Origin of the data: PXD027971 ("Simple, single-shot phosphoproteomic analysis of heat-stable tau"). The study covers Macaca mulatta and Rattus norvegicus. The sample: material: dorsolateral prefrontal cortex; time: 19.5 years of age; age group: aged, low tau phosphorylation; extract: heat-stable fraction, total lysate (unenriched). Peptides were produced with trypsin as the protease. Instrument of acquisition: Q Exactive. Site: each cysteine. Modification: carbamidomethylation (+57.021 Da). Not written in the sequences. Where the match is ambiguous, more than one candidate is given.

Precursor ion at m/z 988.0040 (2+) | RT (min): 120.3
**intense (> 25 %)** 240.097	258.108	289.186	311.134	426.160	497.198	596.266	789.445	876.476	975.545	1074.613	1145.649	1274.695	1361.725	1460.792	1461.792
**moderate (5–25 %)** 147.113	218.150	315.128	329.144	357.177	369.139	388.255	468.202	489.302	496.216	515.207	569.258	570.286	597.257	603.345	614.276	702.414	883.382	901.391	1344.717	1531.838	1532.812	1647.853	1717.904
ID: EQAN[Deamidated]AVSEAVVSSVNTVAAK
Match probability: 99%
PTMs: deamidation on N4
Theoretical neutral mass: 1973.9906 Da
Precursor error: +1.5 ppm
Cleavages seen: 18 of 19
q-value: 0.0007
Precursor neutral mass: 1973.993 Da
Matched peaks: 147.113 is y1 | 218.150 is y2 | 289.186 is y3 | 388.255 is y4 | 489.302 is y5 | 603.345 is y6 | 702.414 is y7 | 789.445 is y8 | 876.476 is y9 | 975.545 is y10 | 1074.613 is y11 | 1145.649 is y12 | 1274.695 is y13 | 1361.725 is y14 | 1460.792 is y15 | 1531.838 is y16 | 1717.904 is y18 | 258.108 is b2 | 329.144 is b3 | 515.207 is b5 | 614.276 is b6 | 901.391 is b9 | 240.097 is b2-H2O | 311.134 is b3-H2O | 426.160 is b4-H2O | 497.198 is b5-H2O | 596.266 is b6-H2O | 883.382 is b9-H2O | 315.128 is int. QAN[Deamidated] | 357.177 is int. AN[Deamidated]AV | 1461.792 is y15 isotope